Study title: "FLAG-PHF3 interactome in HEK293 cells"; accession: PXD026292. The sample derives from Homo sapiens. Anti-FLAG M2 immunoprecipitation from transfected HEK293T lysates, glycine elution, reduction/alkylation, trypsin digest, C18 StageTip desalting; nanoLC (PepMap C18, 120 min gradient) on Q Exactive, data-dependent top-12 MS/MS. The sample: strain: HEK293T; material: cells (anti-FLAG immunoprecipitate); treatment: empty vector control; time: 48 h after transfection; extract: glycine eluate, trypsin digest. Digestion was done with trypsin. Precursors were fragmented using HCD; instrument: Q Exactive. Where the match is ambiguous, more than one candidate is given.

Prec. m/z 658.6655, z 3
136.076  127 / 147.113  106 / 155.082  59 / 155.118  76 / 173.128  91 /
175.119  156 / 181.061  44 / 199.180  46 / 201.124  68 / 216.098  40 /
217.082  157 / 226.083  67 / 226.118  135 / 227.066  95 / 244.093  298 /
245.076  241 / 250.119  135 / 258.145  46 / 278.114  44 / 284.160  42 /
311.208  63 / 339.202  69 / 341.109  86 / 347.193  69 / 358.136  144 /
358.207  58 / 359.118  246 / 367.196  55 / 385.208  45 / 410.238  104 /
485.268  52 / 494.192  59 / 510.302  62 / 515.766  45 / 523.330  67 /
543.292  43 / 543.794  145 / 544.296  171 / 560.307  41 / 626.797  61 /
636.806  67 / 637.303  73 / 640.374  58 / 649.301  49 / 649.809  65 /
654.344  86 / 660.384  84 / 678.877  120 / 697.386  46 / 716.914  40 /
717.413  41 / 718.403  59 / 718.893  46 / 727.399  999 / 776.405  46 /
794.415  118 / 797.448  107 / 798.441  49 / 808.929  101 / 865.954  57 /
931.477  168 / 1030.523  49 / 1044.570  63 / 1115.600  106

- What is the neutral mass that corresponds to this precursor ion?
  M = (m/z − 1.00728) × 3 = 1972.975 Da.

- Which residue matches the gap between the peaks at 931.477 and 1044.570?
  The two peaks differ by 113.093; this matches leucine or isoleucine (L/I), residue mass 113.084.

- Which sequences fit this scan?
  DQNYPGAIAIHHPNVAEK (high)

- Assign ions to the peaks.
  136.076  imm. Y
147.113  y1
155.082  internal PG
216.098  a2
226.083  b2-18
226.118  internal PGA
227.066  b2-17
244.093  b2
250.119  internal NY-28
258.145  y2-18
278.114  internal NY
339.202  internal PGAI
341.109  b3-17
347.193  y3
358.136  b3
410.238  internal PGAIA
560.307  y5
678.877  y13^2
718.403  y14-18^2
718.893  y14-17^2
727.399  y14^2
776.405  y7-18
794.415  y7
808.929  y15^2
865.954  y16^2
931.477  y8
1044.570  y9
1115.600  y10

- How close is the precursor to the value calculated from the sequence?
  From the calculated m/z, 658.6658, an error of -0.4 ppm follows.

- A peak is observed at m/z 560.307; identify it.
  Peak m/z 560.307 -> y5: the last 5 residues (NVAEK), charge 1+.

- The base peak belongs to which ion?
  What appears at m/z 727.399 is y14^2, namely the last 14 residues (PGAIAIHHPNVAEK), charge 2+.